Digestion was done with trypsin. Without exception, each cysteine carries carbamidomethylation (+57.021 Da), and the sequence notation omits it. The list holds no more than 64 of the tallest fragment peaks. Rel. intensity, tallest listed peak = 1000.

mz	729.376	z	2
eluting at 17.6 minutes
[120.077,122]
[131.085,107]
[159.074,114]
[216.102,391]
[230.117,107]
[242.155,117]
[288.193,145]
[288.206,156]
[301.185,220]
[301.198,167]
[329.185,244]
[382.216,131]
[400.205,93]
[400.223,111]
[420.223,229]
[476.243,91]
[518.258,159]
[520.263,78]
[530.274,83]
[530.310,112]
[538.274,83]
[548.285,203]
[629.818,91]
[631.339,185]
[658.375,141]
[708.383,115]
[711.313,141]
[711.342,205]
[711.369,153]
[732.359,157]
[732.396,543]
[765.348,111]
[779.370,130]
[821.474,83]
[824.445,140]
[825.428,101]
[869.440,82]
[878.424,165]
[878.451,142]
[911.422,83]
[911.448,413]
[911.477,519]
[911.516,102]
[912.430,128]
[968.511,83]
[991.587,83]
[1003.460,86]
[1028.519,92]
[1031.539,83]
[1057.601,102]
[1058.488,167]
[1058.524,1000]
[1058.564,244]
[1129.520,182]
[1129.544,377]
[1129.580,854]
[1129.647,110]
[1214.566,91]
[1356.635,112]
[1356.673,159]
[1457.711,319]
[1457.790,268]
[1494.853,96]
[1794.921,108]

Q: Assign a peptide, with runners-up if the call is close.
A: SAGLAFSLYQAMAK - 0.99

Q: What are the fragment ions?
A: a2 = 131.085, b2 = 159.074, b3 = 216.102, b4 = 329.185, b5-H2O = 382.216, b5 = 400.223, y4 = 420.223, y5 = 548.285, y6 = 711.342, y7 = 824.445, y8 = 911.477, y9 = 1058.524, y10 = 1129.580

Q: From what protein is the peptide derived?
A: Serpin H1 (SERPINH1, P50454), residues 47 to 60.